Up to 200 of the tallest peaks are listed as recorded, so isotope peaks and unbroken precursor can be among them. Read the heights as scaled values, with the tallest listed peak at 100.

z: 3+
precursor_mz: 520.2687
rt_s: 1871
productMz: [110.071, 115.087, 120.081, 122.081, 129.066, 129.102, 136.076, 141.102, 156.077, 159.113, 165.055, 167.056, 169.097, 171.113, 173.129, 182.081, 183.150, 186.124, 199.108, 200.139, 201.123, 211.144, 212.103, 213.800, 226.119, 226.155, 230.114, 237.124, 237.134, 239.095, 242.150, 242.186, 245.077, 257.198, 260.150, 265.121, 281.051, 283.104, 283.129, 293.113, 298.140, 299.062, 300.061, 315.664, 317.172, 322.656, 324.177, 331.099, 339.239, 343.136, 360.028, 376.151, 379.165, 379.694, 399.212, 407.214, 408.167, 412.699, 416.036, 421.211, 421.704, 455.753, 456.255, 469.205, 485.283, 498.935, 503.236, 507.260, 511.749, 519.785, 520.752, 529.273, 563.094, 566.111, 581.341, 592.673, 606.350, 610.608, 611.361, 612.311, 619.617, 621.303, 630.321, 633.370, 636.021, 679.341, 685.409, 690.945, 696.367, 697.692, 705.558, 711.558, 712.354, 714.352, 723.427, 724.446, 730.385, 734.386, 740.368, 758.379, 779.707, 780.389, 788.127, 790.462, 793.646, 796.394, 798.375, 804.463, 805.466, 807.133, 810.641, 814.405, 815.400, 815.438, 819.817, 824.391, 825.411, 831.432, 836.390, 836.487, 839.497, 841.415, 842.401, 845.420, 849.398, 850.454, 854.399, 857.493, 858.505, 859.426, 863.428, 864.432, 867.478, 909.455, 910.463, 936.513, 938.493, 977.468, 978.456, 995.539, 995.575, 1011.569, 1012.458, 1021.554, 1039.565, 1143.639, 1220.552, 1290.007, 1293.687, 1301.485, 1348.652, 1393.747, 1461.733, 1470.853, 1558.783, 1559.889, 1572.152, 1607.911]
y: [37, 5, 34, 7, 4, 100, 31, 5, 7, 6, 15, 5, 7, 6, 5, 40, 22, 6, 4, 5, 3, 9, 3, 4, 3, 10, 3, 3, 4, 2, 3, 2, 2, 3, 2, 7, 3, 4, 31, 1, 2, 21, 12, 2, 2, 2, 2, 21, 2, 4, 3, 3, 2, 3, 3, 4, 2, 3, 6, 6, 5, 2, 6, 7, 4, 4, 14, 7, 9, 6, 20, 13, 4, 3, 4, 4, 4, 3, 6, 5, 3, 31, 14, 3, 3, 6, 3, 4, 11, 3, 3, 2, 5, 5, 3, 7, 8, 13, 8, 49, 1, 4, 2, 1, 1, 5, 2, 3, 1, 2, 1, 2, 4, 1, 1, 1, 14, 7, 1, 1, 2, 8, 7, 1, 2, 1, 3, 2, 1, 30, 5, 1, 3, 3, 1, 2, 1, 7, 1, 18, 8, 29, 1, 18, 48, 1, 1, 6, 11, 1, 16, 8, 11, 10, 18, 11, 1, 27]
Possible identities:
* PLKNQDEINKNVM[+15.9949] - 90%
PTMs: oxidation on M13
Precursor mass error: +1.4 ppm
Intensity explained: 16%
Cleavages seen: 11 of 12
Organism: Homo sapiens
Measured neutral mass: 1557.784 Da
Marked peaks: 183.150 -> a2, 201.123 -> y2-CH4SO, 211.144 -> b2, 265.121 -> y2, 339.239 -> b3, 379.165 -> y3, 498.935 -> parent-CH4SO+++, 507.260 -> y4, 581.341 -> b5, 621.303 -> y5, 679.341 -> b6-NH3, 696.367 -> b6, 734.386 -> y6, 825.411 -> b7, 845.420 -> y7-H2O, 863.428 -> y7, 864.432 -> y7 13C, 938.493 -> b8, 978.456 -> y8, 1220.552 -> y10, 1348.652 -> y11, 1393.747 -> b12, 1461.733 -> y12, 1558.783 -> parent

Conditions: Organisms in this study: Homo sapiens and Human immunodeficiency virus 1. Experimental condition: strain: CD4.221-C*12:02; material: B lymphoblastoid cells; treatment: HIV-1 NL4-3 PolV472A infection; genotype: virus Pol V472A mutant; time: 3 days post infection; extract: HLA class I peptides (W6/32 immunoprecipitation); fraction: odd fraction pool. Enzyme field: none; sample not digested. Mass spectrometer used: Q Exactive HF.